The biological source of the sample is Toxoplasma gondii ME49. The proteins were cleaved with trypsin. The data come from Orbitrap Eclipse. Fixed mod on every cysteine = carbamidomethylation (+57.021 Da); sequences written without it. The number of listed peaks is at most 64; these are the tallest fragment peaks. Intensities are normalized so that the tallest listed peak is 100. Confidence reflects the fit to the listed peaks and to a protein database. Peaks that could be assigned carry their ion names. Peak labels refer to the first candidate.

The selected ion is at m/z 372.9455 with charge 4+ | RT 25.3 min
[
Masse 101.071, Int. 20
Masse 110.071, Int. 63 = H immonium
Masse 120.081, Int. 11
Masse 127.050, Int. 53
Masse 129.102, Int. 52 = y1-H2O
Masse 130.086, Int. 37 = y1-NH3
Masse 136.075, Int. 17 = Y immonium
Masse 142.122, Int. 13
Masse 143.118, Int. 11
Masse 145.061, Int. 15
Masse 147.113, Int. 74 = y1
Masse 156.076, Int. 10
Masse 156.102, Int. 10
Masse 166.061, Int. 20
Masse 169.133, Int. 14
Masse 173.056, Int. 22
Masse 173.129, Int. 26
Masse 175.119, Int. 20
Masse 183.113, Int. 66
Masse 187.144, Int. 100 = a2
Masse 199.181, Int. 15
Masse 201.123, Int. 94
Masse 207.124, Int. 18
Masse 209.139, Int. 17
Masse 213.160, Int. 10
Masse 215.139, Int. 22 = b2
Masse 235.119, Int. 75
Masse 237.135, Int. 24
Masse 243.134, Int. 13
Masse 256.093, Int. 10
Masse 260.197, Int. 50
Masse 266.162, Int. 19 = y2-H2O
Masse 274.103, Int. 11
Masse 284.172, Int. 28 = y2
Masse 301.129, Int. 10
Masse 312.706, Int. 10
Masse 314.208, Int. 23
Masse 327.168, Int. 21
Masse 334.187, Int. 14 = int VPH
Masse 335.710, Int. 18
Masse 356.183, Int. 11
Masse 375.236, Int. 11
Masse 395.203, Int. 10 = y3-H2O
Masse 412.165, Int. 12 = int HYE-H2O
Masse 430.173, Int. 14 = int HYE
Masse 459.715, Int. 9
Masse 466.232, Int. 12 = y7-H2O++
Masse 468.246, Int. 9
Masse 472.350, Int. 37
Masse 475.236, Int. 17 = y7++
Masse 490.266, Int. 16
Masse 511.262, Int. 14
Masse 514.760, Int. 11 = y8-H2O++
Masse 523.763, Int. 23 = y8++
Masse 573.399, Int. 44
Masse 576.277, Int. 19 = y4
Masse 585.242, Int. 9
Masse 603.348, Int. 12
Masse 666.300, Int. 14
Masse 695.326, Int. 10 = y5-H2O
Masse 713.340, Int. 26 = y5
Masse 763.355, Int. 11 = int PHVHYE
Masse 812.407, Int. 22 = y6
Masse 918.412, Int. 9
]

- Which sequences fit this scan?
  TIEVPHVHYEHK
Estimated confidence: confident, 99%